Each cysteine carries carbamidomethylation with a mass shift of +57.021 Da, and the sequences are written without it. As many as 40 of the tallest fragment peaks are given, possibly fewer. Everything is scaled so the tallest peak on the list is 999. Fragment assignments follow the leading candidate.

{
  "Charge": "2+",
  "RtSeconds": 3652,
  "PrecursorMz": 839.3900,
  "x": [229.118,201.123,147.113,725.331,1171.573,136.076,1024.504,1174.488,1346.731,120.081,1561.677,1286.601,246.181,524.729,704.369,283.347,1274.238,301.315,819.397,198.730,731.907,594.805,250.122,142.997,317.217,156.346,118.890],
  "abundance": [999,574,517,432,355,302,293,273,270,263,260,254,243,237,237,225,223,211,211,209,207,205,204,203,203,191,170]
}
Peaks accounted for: y_1 +K 147.11, y_2 +V 246.18, y_3 +A 317.22, y_9 1024.50, y_10 +F 1171.57, y_11 +D 1286.60, y_12^2+ +Y 725.33, b_2 +VE 229.12, y_13-17 1561.68, a_2 201.12, imm F 120.08, imm Y 136.08
Ranked matches:
  VEYDFADDRYSAVK	0.99
Elemental formula: C75H108N18O26
Precursor error: -1.6 ppm
Share of listed intensity explained: 59%
Bond coverage: 7 of 13
Taxon: Dicentrarchus labrax

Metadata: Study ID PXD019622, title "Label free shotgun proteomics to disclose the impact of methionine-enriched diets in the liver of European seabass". Origin (species): Dicentrarchus labrax. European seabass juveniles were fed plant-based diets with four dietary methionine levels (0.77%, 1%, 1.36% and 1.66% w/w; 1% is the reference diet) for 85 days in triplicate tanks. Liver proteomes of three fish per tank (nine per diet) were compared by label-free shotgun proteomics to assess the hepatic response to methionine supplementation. Sample details: material: liver; time: 85 days of feeding. The proteins were cleaved with trypsin. Instrument for these spectra: Q Exactive.